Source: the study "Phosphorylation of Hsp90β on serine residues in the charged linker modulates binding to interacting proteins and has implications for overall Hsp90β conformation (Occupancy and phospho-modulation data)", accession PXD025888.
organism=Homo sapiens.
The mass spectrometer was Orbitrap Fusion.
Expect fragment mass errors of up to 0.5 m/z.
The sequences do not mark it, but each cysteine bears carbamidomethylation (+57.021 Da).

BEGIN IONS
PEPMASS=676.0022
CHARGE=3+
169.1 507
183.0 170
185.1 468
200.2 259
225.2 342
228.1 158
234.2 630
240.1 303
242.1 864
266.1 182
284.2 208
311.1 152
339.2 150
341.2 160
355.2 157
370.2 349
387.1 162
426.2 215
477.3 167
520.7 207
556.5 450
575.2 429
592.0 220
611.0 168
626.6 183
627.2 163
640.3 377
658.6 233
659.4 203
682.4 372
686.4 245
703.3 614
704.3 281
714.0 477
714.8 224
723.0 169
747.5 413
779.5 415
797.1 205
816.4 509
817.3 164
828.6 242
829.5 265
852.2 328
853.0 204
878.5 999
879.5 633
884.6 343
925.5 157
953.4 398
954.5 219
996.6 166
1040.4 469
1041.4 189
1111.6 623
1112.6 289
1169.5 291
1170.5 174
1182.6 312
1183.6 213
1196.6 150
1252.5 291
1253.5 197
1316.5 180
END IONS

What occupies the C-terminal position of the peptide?
R, that is, arginine.

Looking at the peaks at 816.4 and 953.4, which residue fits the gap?
For a gap of 137.0, the match is histidine (H), with residue mass 137.1.

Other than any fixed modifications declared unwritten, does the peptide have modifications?
Yes. What should be reported: oxidation on M7 and a heavy SILAC label on R17.

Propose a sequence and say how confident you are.
LQQVLQM[Oxidation]ESHIQSTSDR[Label:13C(6)15N(4)] 0.99

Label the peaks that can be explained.
185.1 = y1+, 242.1 = b2+, 370.2 = b3+, 387.1 = y3+, 477.3 = y8++, 520.7 = y9++, 575.2 = y5+, 658.6 = y11++, 703.3 = y6+, 704.3 = y6+ 13C, 723.0 = y12++, 779.5 = y13++, 816.4 = y7+, 817.3 = y7+ 13C, 953.4 = y8+, 954.5 = y8+ 13C, 1040.4 = y9+, 1041.4 = y9+ 13C, 1169.5 = y10+, 1170.5 = y10+ 13C, 1316.5 = y11+